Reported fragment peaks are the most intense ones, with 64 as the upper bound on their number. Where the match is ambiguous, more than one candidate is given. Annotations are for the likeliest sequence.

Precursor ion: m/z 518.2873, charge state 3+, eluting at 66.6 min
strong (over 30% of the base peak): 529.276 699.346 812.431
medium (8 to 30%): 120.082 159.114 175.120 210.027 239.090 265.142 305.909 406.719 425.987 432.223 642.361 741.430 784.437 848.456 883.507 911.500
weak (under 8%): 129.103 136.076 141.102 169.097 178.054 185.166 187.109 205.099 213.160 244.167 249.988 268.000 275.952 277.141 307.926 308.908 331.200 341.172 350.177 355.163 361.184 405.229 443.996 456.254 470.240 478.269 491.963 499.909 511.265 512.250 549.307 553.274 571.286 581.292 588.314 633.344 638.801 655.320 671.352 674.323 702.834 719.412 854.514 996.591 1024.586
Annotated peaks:
- 141.102: int(PA-CO)
- 169.097: int(PA)
- 175.120: y1
- 185.166: int(IV-CO)
- 213.160: int(IV)
- 265.142: y5++
- 277.141: b5-H2O++
- 341.172: b6-H2O++
- 350.177: b6++
- 355.163: int(PAGE)
- 361.184: y3
- 406.719: b7++
- 432.223: y4
- 456.254: b8++
- 470.240: b4
- 511.265: y5-H2O
- 512.250: y5-NH3
- 529.276: y5
- 553.274: b5-H2O
- 571.286: b5
- 642.361: y6
- 671.352: a6
- 699.346: b6
- 741.430: y7
- 784.437: a7
- 812.431: b7
- 854.514: y8
- 883.507: a8
- 911.500: b8
- 996.591: a9
- 1024.586: b9
Match: RPTDTQIVIPAGER (99%)
Mods: none
Molecular formula: C66H113N21O22
Calculated monoisotopic mass: 1551.8369 Da
Matched intensity: 69%
Cleavages seen: 9 of 13
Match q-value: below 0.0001
Precursor neutral mass: 1551.840 Da
Order taken from the database: R1-D4, G12-E13

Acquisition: Cleaved with trypsin. The peptides were measured on Q Exactive.